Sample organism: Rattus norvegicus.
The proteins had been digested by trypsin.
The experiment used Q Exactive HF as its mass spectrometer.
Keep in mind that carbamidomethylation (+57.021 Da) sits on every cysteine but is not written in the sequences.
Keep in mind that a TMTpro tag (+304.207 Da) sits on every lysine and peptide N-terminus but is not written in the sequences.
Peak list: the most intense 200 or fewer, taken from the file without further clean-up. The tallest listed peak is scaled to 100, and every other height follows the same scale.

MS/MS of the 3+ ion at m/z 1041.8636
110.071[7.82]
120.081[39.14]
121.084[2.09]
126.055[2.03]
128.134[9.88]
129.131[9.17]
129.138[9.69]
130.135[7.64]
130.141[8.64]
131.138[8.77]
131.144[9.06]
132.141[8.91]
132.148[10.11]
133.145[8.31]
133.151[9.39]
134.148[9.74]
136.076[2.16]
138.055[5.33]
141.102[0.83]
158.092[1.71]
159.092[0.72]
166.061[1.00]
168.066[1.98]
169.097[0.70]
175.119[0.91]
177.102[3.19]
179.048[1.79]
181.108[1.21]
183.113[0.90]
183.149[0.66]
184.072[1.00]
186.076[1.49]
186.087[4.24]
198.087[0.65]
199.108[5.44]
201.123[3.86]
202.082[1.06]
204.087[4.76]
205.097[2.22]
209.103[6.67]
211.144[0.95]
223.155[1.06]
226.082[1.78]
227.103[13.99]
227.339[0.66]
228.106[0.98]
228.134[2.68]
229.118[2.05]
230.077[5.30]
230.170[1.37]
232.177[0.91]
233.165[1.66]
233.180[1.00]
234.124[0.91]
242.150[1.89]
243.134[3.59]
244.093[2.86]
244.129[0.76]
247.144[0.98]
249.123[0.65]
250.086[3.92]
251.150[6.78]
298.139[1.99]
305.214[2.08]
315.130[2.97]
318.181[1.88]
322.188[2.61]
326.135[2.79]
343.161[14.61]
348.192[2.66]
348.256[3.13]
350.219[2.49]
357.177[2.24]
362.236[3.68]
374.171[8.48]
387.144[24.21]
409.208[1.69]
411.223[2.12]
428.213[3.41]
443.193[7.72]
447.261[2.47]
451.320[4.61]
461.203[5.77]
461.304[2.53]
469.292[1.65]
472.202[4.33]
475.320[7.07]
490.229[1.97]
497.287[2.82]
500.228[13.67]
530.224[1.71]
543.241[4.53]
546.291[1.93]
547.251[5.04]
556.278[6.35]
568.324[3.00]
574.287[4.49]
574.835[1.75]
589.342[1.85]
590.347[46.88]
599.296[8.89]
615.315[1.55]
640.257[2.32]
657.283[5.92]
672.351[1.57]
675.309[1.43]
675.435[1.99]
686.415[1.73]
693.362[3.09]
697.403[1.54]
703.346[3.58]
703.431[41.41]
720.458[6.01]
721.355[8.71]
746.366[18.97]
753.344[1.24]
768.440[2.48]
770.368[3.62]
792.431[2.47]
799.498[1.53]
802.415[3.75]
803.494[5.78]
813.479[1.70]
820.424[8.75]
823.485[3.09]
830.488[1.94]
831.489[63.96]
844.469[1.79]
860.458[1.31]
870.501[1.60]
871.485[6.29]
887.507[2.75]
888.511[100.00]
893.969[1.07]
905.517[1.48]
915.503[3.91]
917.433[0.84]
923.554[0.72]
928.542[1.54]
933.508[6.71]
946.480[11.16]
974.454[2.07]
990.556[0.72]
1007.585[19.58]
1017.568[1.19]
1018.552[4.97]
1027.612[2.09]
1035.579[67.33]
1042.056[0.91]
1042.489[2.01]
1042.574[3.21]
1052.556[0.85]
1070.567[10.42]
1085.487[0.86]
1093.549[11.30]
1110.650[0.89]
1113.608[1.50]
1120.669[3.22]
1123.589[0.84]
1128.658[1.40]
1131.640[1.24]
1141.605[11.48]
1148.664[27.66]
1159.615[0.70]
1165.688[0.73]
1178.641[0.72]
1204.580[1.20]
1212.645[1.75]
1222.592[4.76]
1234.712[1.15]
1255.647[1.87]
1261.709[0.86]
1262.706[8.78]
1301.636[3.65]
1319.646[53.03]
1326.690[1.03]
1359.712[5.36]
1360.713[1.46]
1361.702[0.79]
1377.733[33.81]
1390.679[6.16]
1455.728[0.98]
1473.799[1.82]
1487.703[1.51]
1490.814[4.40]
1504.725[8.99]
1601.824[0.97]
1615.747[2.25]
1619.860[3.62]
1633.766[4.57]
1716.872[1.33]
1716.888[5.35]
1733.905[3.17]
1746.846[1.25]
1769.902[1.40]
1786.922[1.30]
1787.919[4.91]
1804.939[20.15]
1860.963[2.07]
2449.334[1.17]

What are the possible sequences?
GLDLQGFLNDLENAPEFSIFVLHAC (prob. 99%)

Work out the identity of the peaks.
{"888.511": "b6", "1035.579": "b7", "831.489": "b5", "1319.646": "y11", "590.347": "b3", "703.431": "b4", "120.081": "imm(F)", "1377.733": "b10", "1148.664": "b8", "387.144": "y3", "1804.939": "b14", "1007.585": "a7", "746.366": "y6", "343.161": "int(LND)", "227.103": "int(PE)", "500.228": "y4", "1093.549": "y9", "946.480": "y8", "132.148": "tag reporter", "128.134": "tag reporter", "134.148": "tag reporter", "129.138": "tag reporter", "133.151": "tag reporter", "129.131": "tag reporter", "131.144": "tag reporter", "1504.725": "y13", "132.141": "tag reporter", "599.296": "y5", "1262.706": "b9", "131.138": "tag reporter", "721.355": "int(PEFSIF)", "130.141": "tag reporter", "374.171": "int(PEF)", "133.145": "tag reporter", "110.071": "imm(H)", "130.135": "tag reporter", "475.320": "b2", "251.150": "int(LH)", "209.103": "int(HA)", "871.485": "b6-NH3", "1390.679": "y12", "803.494": "a5", "461.203": "int(PEFS)", "199.108": "int(PE-CO)", "1359.712": "b10-H2O", "1716.888": "b13-NH3", "230.077": "int(ND)", "1018.552": "b7-NH3", "1787.919": "b14-NH3", "1222.592": "y10", "1633.766": "y14", "574.287": "int(PEFSI)", "1490.814": "b11", "472.202": "int(NDLE)", "186.087": "int(QG)", "250.086": "y2", "201.123": "int(SI)", "362.236": "b1", "1301.636": "y11-H2O", "1619.860": "b12", "243.134": "int(LE)", "428.213": "int(LENA)", "1120.669": "a8", "177.102": "int(GF-CO)", "1733.905": "b13", "315.130": "int(ENA)", "244.093": "int(EN)", "497.287": "int(FVLH)", "228.134": "int(LN)", "348.192": "int(FSI)", "322.188": "int(LHA)", "350.219": "int(VLH)", "447.261": "int(SIFV)", "1615.747": "y14-H2O", "357.177": "int(DLQ)", "205.097": "int(GF)", "121.084": "imm(F) isotope", "305.214": "whole tag", "229.118": "int(LD)", "298.139": "int(APE)", "675.435": "a4", "490.229": "int(FLND)", "242.150": "int(LQ)", "318.181": "int(GFL)", "1473.799": "b11-NH3", "179.048": "y1", "226.082": "int(EN-H2O)", "158.092": "int(QG-CO)", "813.479": "b5-H2O", "870.501": "b6-H2O", "1487.703": "y13-NH3", "1360.713": "b10-H2O isotope", "1786.922": "b14-H2O", "1746.846": "y15", "1131.640": "b8-NH3", "181.108": "int(HA-CO)", "1204.580": "y10-H2O", "1017.568": "b7-H2O", "1234.712": "a9", "202.082": "int(ND-CO)", "223.155": "int(LH-CO)", "247.144": "int(FV)", "228.106": "int(PE) isotope", "183.113": "int(SI-H2O)", "141.102": "int(AP-CO)", "169.097": "int(AP)"}

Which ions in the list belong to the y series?
y1, y2, y3, y4, y5, y6, y8, y9, y10, y11, y12, y13, y14 and y15.

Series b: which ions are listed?
b1, b2, b3, b4, b5, b6, b7, b8, b9, b10, b11, b12, b13 and b14.

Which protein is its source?
Aspartate aminotransferase, cytoplasmic (Got1, P13221), residues 168 to 192.